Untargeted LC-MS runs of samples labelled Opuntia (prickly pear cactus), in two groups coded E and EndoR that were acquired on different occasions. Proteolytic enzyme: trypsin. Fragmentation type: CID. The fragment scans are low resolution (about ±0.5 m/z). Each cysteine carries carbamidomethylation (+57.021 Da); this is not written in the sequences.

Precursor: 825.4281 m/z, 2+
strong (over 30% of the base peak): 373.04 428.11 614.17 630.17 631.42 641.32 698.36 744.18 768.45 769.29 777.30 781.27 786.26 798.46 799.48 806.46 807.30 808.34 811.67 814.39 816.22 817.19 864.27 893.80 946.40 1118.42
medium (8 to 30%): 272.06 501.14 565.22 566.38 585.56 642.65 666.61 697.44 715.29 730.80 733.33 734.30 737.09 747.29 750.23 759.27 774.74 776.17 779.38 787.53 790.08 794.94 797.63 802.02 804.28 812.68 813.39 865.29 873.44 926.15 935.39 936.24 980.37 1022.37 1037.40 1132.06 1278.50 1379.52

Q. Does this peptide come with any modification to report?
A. No, there is none to report.

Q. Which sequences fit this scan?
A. SASIAALTASFEQTPR (99%)

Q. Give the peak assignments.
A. 272.06 -> y2+, 373.04 -> y3+, 501.14 -> y4+ or b6+, 614.17 -> b7+, 630.17 -> y5+, 715.29 -> b8+, 759.27 -> y6-H2O+, 777.30 -> y6+, 786.26 -> b9+, 816.22 -> prec-H2O++, 864.27 -> y7+, 865.29 -> y7+ iso1, 873.44 -> b10+, 935.39 -> y8+

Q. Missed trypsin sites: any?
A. No missed sites.

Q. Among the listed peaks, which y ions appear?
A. y2, y3, y5, y6, y7 and y8.